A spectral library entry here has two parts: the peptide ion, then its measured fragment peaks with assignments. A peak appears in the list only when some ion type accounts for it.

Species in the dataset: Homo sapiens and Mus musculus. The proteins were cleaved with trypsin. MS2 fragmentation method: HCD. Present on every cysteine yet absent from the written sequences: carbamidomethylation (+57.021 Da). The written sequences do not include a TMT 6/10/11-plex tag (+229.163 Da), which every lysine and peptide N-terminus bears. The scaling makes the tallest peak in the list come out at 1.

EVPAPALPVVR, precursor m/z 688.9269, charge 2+
• 169.097(0.044) = PA internal
• 169.133(0.046) = VP-CO internal
• 175.119(0.260) = y(1)
• 197.128(0.096) = VP internal
• 230.170(0.294) = intact tag
• 257.160(0.082) = y(2)-NH3
• 274.188(0.030) = y(2)
• 282.181(0.048) = PAL internal
• 296.197(0.050) = PVV internal
• 331.218(0.214) = a(1)
• 337.187(0.061) = PAPA internal
• 359.213(0.967) = b(1)
• 430.286(0.291) = a(2)
• 450.271(0.065) = PAPAL internal
• 453.282(0.157) = y(4)-NH3
• 458.281(0.633) = b(2)
• 470.309(0.112) = y(4)
• 555.334(0.041) = b(3)
• 583.393(0.030) = y(5)
• 598.376(0.034) = a(4)
• 626.371(0.204) = b(4)
• 734.459(0.029) = y(7)-NH3
• 751.482(0.160) = y(7)
• 794.462(0.209) = b(6)
• 822.520(0.058) = y(8)
• 879.553(0.037) = a(7)
• 907.545(0.195) = b(7)
• 919.572(1.000) = y(9)
• 1018.641(0.227) = y(10)
• 1103.668(0.032) = b(9)
Certainty: secure, 99%